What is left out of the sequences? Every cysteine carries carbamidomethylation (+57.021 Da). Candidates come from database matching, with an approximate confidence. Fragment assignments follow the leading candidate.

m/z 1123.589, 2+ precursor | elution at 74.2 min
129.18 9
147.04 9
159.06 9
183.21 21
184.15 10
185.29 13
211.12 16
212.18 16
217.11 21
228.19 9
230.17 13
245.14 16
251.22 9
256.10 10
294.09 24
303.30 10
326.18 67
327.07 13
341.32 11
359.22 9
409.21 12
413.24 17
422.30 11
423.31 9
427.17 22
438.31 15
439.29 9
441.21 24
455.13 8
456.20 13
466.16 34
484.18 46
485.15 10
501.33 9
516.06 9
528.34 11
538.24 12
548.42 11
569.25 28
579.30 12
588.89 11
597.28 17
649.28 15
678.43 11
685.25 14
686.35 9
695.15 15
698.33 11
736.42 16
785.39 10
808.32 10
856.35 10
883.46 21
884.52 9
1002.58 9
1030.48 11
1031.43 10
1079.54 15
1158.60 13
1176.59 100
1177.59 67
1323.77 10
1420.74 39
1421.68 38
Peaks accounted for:
ion	m/z
y1	147.04
y3	303.30
y6	548.42
y7	649.28
y8	736.42
y9	883.46
y11	1079.54
y12	1176.59
y12(2+)	588.89
y13	1323.77
y14	1420.74
b2	230.17
y1-18	129.18
y2-18	228.19
y12-18	1158.60
b4-18	422.30
b5-17	538.24
b8-18	808.32
a7	685.25
y9 iso1	884.52
y12 iso1	1177.59
y14 iso1	1421.68
Best match: QTPLDTGIPFPPVFSTSSAGVK
Probability correct: 0.99
Molecular formula: C103H160N24O32
Cleavages seen: 11 of 21
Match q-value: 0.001
Organism: Homo sapiens
Specificity: one end was not made by the enzyme
Residues the ladder does not order: Q1-T2, P3-I8, P12-V13, S17-A19, G20-V21

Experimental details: Sampled organism(s): Homo sapiens. The sample: run type: fraction series; strain: HCCLM3; material: cultured cells; health: hepatocellular carcinoma; medium: DMEM with 10% fetal bovine serum; extract: whole-cell lysate tryptic peptides, high-pH reversed-phase fractionated; fraction: 1. The protein sample was treated with trypsin for digestion. Instrument: Q Exactive HF (fragmentation by HCD). Fragment m/z values are accurate only to about 0.5.